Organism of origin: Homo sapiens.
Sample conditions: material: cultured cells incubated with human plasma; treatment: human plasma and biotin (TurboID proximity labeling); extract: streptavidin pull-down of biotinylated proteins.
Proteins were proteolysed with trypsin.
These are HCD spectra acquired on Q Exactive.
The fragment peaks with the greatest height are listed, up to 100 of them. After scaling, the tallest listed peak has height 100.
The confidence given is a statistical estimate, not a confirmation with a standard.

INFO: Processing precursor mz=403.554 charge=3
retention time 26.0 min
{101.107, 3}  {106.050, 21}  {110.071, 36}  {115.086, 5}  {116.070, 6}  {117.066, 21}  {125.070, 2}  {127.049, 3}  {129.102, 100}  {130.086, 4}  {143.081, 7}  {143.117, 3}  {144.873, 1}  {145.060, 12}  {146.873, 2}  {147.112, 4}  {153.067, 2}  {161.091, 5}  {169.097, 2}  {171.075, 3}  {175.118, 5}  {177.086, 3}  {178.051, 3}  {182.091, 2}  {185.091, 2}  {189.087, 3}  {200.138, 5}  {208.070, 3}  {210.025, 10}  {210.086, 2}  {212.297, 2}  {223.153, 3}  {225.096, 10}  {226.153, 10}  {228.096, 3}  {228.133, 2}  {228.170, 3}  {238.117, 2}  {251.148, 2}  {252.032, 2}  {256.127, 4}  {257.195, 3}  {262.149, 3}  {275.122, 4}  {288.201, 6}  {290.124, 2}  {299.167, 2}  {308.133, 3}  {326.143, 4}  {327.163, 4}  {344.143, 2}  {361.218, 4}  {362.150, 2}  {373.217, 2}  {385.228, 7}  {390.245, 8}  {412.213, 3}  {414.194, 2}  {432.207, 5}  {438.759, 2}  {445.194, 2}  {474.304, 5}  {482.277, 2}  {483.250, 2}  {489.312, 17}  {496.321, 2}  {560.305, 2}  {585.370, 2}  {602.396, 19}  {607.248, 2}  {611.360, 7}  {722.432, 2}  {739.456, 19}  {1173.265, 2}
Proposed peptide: GSTSHHLVSRK
Confidence: 0.99
Formula: C50H85N19O16; Calculated monoisotopic mass: 1207.6422 Da; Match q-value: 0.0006; Protein match: Apolipoprotein B-100 (APOB, P04114); Protein's organism: Homo sapiens; Precursor neutral mass: 1207.640 Da
Peak annotations: K immonium = 101.107, H immonium = 110.071, a_2+ = 117.066, b_2-H2O+ = 127.049, y_1-H2O+ = 129.102, y_1-NH3+ = 130.086, b_2+ = 145.060, y_1+ = 147.112, b_3-H2O+ = 228.096, int. TSH-H2O = 308.133, int. TSH = 326.143, y_3-NH3+ = 373.217, y_3+ = 390.245, y_7++ = 438.759, y_8++ = 482.277, y_4+ = 489.312, y_5-NH3+ = 585.370, y_5+ = 602.396, y_6-NH3+ = 722.432, y_6+ = 739.456